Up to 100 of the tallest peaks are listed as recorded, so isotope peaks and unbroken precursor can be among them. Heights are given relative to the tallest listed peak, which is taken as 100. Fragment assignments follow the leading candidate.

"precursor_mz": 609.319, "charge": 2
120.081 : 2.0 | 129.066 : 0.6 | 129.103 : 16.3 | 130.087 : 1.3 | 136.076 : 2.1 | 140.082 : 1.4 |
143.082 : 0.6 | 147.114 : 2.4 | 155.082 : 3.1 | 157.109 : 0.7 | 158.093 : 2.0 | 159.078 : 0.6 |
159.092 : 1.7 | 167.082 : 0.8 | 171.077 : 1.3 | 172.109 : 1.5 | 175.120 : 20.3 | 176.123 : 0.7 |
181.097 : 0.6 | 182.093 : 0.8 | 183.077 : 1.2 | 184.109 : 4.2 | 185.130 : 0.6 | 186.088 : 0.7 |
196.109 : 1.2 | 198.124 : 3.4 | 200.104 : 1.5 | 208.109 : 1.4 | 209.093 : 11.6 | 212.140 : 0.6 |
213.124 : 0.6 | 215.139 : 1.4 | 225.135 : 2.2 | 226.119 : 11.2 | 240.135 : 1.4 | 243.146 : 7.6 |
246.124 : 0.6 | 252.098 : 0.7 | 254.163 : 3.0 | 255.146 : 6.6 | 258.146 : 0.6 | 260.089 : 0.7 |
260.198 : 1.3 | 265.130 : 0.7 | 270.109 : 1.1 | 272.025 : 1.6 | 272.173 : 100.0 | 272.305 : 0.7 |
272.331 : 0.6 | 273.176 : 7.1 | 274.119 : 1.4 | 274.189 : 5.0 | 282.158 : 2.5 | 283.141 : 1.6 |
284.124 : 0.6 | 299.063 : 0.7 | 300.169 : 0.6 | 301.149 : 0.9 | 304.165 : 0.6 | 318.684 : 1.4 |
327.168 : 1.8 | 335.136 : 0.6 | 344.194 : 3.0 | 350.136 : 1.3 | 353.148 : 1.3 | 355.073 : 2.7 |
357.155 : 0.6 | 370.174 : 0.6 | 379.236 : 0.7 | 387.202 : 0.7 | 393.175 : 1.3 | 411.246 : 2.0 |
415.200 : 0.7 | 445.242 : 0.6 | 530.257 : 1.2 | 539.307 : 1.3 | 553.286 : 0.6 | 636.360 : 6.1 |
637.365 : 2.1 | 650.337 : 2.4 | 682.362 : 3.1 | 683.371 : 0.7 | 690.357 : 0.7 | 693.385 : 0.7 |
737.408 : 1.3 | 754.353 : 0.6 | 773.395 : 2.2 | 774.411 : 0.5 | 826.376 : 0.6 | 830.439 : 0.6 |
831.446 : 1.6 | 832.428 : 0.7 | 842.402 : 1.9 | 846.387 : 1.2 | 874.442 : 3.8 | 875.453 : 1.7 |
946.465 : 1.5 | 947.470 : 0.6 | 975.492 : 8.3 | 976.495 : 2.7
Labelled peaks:
175.120  y1
272.173  y2
387.202  y3
773.395  y6
874.442  y7
975.492  y8
243.146  b2
344.194  b3
445.242  b4
831.446  b7
946.465  b8
157.109  y1-H2O
158.093  y1-NH3
254.163  y2-H2O
255.146  y2-NH3
370.174  y3-NH3
225.135  b2-H2O
226.119  b2-NH3
327.168  b3-NH3
246.124  internal SW-CO
274.119  internal SW
300.169  internal WL
415.200  internal WLD
159.092  immonium W
176.123  y1 iso1
273.176  y2 iso1
875.453  y7 iso1
947.470  b8 iso1
976.495  y8 iso1
Possible sequences:
1. NKTTSWLDPR (0.99)
Modifications: none
Molecular formula: C53H84N16O17
Intensity explained: 61%
Cleavages seen: 6 of 9
Protein match: Transcriptional coactivator YAP1 (YAP1, P46937)
Taxon: Homo sapiens
Measured neutral mass: 1216.623 Da
Order not fixed by the main ion series: N1-K2, S5-L7

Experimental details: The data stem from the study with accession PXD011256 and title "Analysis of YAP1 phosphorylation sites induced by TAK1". Source species: Homo sapiens. Cleavage enzyme: trypsin. Instrument used: LTQ Orbitrap Elite. Fragmentation used: HCD.